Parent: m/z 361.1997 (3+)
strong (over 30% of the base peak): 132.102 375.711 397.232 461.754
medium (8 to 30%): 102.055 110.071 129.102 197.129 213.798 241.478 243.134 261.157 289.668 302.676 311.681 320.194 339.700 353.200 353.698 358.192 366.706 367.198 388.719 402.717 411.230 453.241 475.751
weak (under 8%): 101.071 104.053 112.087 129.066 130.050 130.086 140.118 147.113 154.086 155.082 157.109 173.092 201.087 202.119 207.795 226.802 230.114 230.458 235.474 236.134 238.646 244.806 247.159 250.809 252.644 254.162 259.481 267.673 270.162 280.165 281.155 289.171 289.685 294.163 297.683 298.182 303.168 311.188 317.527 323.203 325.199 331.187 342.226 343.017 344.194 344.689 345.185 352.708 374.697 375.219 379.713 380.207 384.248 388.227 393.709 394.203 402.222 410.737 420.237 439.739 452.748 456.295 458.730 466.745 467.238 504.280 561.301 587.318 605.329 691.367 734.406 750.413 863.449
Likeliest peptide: RARHTQAEL, near certain, 99%
Mods: none
Molecular formula: C44H76N18O14
Bonds covered: 6 of 8
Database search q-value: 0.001
Organism: Homo sapiens
Residues the ladder does not order: R1-R3
Fragment assignments: 375.711 -> b6(2+), 132.102 -> y1, 475.751 -> b8(2+), 411.230 -> b7(2+), 367.198 -> b6-NH3(2+), 311.681 -> b5(2+), 110.071 -> imm. H, 102.055 -> imm. E, 366.706 -> b6-H2O(2+), 302.676 -> b5-H2O(2+), 243.134 -> y2-H2O, 402.717 -> b7-NH3(2+), 261.157 -> b4(2+), 384.248 -> b3, 252.644 -> b4-NH3(2+), 504.280 -> b4-NH3, 101.071 -> imm. Q, 467.238 -> b8-NH3(2+), 605.329 -> b5-NH3, 303.168 -> b5-NH3(2+), 466.745 -> b8-H2O(2+), 112.087 -> imm. R-NH3, 750.413 -> b6, 402.222 -> b7-H2O(2+)

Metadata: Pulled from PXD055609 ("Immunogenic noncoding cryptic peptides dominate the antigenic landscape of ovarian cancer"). Sample source (organism): Homo sapiens. Experimental condition: clinical group: metastatic ovarian cancer; extract: HLA class I immunopeptidome. The peptides were measured without protease digestion. Instrument: Orbitrap Eclipse (fragmentation by HCD).